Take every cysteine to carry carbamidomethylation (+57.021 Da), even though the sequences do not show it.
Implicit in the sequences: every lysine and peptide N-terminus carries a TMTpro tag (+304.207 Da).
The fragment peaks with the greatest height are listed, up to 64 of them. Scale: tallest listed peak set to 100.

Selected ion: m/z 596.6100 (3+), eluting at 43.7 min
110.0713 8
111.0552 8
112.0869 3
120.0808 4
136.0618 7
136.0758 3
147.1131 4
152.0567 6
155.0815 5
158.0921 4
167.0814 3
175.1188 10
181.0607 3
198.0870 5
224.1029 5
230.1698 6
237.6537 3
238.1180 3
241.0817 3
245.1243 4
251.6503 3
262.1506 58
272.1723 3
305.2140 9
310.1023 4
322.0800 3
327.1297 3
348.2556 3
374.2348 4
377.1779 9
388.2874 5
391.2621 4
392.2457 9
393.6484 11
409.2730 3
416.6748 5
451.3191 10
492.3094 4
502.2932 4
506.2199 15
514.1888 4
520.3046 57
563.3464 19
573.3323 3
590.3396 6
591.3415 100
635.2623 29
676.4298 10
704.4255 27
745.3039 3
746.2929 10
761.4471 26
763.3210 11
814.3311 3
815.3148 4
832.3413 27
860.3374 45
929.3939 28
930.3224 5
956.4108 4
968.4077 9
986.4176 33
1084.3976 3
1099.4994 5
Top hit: SQALGPS[+79.9663]QEEDSR (99%)
Mods: phosphorylation on S7
Molecular formula: C63[13C]7H116N19[15N]2O31P
Monoisotopic mass: 1786.8059 Da
Precursor mass error: +1.3 ppm
Intensity explained: 74%
Bonds covered: 12 of 12
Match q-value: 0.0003
Source protein: RCG45278, isoform CRA_a (Jcad, A6K9F8)
Position in protein: 924-936
Residues whose order the peaks leave open: none
Peak identities: imm(R-NH3) 112.0869; internal GP 155.0815; y1-NH3 158.0921; y1 175.1188; y2-NH3 245.1243; y2 262.1506; intact tag 305.2140; internal GPS[+79.9663] 322.0800; y3 377.1779; b1 392.2457; y7-H3PO4^2 416.6748; a2 492.3094; b2-H2O 502.2932; y4 506.2199; y8^2 514.1888; b2 520.3046; a3 563.3464; b3-H2O 573.3323; b3 591.3415; y5 635.2623; a4 676.4298; b4 704.4255; y6-H2O 745.3039; y6-NH3 746.2929; b5 761.4471; y6 763.3210; y7-H3PO4 832.3413; y8-H3PO4 929.3939; y7 930.3224; y9-H3PO4 986.4176; y9 1084.3976; y10-H3PO4 1099.4994

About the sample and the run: Sample source (organism): Rattus norvegicus. Sample conditions: material: hippocampus; time: young adult (8 weeks old at start); extract: phosphopeptide enrichment; tmt mix: ethanol gavage and water gavage rats; fraction: 3. The digestion used trypsin. MS used: Q Exactive HF.